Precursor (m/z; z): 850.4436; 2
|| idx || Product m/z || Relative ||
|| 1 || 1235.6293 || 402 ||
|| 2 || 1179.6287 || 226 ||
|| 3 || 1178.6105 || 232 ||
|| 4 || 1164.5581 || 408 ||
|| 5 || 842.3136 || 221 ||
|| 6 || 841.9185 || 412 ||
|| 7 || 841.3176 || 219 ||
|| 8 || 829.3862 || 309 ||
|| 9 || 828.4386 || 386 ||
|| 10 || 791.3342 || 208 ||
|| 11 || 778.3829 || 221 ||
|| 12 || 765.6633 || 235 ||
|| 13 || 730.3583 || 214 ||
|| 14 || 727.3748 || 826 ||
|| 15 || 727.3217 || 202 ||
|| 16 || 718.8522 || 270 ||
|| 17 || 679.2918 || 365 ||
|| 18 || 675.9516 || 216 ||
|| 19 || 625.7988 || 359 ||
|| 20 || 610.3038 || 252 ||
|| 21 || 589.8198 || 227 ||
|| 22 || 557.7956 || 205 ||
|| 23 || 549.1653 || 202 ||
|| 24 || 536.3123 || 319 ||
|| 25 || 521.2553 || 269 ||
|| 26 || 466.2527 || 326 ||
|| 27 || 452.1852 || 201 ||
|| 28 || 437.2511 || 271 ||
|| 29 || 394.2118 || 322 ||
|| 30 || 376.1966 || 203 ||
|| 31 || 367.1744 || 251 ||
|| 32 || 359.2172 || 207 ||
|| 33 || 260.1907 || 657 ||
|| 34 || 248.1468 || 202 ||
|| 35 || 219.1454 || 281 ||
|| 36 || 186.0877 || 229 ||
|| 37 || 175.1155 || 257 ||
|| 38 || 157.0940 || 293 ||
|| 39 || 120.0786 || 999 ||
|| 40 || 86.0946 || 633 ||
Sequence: unassigned

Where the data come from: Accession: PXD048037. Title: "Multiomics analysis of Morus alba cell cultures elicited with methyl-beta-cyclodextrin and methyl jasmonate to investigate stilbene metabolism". Sample from Morus alba. Conditions of this sample: material: suspension culture cells; extract: total protein, phenol extraction, tryptic digest. The protein sample was treated with trypsin for digestion. The mass spectrometer used was 6550 iFunnel Q-TOF LC/MS, with CID as the fragmentation method.